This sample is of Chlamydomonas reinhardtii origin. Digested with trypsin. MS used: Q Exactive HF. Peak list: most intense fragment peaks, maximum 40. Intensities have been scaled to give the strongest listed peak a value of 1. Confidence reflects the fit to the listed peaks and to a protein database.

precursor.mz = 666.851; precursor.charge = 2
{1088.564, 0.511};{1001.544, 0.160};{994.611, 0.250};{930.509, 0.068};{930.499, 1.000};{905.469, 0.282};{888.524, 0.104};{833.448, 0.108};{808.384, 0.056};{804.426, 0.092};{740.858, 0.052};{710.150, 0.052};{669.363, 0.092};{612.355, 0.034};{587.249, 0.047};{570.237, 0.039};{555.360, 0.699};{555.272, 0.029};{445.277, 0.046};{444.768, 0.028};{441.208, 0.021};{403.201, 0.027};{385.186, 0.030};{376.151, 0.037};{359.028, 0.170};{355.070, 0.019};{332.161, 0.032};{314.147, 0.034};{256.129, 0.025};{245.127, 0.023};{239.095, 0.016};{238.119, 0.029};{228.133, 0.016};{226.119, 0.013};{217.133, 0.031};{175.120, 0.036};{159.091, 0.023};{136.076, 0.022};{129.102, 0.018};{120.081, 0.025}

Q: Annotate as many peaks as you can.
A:
120.08 imm. F
136.08 imm. Y
175.12 y1
217.13 a2
238.12 internal PSA-H2O
245.13 b2
256.13 internal PSA
314.15 b3-H2O
332.16 b3
376.15 internal PYD
385.19 b4-H2O
403.20 b4
555.36 y5
833.45 y7
930.51 y8
1001.54 y9
1088.56 y10

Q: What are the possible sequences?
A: FPSAPYDPVALR
Confidence: 99%

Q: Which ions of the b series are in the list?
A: b2, b3 and b4.

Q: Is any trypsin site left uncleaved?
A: Missed cleavages: none.

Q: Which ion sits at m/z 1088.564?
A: m/z 1088.564 is y10: the last 10 residues (SAPYDPVALR), charge 1+.

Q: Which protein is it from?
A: Asparagine synthetase [glutamine-hydrolyzing] (CHLRE_01g004300v5, A8JG07), residues 210 to 221.